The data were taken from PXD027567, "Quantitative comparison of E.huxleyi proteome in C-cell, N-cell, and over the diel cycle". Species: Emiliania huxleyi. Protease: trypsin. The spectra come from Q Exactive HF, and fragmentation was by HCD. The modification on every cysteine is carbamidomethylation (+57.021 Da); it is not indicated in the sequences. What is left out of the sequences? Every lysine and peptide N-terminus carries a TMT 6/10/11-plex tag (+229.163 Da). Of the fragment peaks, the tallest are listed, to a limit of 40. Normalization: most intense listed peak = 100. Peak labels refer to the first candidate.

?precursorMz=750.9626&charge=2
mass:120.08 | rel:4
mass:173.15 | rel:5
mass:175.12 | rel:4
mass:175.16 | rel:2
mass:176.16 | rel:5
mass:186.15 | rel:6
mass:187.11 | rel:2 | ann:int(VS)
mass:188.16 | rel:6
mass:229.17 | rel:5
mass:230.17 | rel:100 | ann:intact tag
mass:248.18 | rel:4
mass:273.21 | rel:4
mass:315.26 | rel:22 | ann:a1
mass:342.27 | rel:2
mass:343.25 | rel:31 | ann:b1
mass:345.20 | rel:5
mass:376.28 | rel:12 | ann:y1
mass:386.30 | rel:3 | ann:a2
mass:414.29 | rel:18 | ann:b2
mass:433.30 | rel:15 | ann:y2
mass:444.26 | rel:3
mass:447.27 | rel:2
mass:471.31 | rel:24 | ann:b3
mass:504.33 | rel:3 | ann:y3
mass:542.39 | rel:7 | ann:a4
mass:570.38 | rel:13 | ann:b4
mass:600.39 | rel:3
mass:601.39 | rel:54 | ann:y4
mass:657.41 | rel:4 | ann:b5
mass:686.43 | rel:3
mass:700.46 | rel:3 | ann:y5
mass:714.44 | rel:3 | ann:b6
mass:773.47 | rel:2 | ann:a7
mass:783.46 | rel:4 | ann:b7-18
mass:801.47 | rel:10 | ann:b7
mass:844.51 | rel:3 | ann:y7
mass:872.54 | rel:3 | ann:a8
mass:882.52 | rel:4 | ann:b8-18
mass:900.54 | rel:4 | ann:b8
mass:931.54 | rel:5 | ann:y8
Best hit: IAGVSGSVPAGK - firm, 99%
Modifications: only the fixed ones | Formula: C61[13C]8H119N15[15N]2O19 | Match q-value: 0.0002